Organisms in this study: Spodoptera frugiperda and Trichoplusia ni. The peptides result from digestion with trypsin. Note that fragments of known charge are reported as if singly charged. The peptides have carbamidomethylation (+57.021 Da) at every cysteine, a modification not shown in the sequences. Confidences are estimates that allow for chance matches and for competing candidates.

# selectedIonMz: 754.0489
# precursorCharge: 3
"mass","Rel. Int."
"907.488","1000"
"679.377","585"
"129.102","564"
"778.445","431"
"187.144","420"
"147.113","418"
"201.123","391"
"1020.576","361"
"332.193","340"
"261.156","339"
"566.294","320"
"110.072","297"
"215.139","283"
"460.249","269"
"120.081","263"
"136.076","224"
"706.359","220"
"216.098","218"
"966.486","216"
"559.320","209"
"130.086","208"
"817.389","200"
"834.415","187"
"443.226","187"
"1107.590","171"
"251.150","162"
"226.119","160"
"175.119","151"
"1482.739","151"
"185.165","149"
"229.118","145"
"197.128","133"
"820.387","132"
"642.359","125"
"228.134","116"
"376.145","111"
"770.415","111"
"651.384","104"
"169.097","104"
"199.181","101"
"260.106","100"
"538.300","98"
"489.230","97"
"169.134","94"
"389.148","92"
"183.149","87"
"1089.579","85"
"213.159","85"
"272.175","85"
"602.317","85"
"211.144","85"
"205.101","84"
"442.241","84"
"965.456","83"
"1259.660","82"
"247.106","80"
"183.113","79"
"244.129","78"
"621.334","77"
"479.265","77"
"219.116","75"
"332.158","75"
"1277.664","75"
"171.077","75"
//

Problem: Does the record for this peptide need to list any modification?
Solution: Yes; oxidation on M15.

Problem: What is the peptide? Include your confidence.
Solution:
#1 DLSLHLVEISSTMQM(ox)VQANK	0.99

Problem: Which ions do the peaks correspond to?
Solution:
mz,ion
147.11,y1
261.16,y2
332.19,y3
460.25,y4
559.32,y5
706.36,y6
834.42,y7
965.46,y8
229.12,b2
566.29,b5
679.38,b6
778.45,b7
907.49,b8
1020.58,b9
129.10,y1-18
130.09,y1-17
244.13,y2-17
442.24,y4-18
443.23,y4-17
642.36,y6-64
770.42,y7-64
817.39,y7-17
1277.66,b12-18
201.12,a2
538.30,a5
651.38,a6
185.17,internal-LV-28
213.16,internal-LV
228.13,internal-VQ
251.15,internal-LH
260.11,internal-MQ
479.27,internal-HLVE
110.07,Imm-H